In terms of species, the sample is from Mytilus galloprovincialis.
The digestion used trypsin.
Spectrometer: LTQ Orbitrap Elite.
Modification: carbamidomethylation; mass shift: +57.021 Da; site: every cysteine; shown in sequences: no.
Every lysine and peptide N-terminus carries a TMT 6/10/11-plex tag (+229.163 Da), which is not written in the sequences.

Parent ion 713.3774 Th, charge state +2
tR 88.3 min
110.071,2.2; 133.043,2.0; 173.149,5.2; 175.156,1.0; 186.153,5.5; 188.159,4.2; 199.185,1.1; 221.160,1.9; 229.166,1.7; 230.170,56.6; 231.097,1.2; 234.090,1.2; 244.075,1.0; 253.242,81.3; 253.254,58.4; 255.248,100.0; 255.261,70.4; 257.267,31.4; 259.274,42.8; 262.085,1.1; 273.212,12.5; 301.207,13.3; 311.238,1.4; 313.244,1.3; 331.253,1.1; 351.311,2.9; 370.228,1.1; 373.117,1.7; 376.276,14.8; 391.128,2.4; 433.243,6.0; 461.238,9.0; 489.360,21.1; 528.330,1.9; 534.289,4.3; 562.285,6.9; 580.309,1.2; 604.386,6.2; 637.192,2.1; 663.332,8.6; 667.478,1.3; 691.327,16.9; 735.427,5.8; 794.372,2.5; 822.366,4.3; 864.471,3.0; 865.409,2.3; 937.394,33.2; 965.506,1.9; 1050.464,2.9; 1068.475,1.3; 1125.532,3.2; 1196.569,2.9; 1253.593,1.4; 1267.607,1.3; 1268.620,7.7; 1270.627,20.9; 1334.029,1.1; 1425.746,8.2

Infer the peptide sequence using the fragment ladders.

Given a precursor m/z of 713.3774 and a charge of 2+, the neutral mass equals 1424.740 Da.

With water plus a proton (19.018) as the starting point, the y ladder from the C-terminus reads:
y1 376.276: +357.258 = K(+229.16)
y2 489.360: +113.084 = L/I
y3 604.386: +115.026 = D
y4 735.427: +131.041 = M
y5 864.471: +129.044 = E
From the end of the y ladder to the whole peptide (MH+): 561.28 = a gap that this step does not resolve

The b series is read from the N-terminus and starts from a proton (1.007):
b1 301.207: +300.200 = A with the terminal +229.16
b2 461.238: +160.031 = C(+57.02)
b3 562.285: +101.047 = T
b4 691.327: +129.042 = E
b5 822.366: +131.039 = M
b6 937.394: +115.028 = D
Last b ion to whole peptide (MH+, less water): 470.34 = a gap that may be K(+229.16) + L/I (this step gives no order)

Spectrum assigned to ACTEMDIK (calc. 1424.741 Da). Telling L from I takes more than these masses.

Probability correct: 99%
Explained peaks:
- 133.043: imm C(cam)
- 230.170: cleaved tag
- 273.212: a1
- 301.207: b1
- 373.117: internal-CTE-H2O
- 376.276: y1
- 391.128: internal-CTE
- 433.243: a2
- 461.238: b2
- 489.360: y2
- 534.289: a3
- 562.285: b3
- 604.386: y3
- 663.332: a4
- 691.327: b4
- 735.427: y4
- 794.372: a5
- 822.366: b5
- 864.471: y5
- 937.394: b6
- 1425.746: parent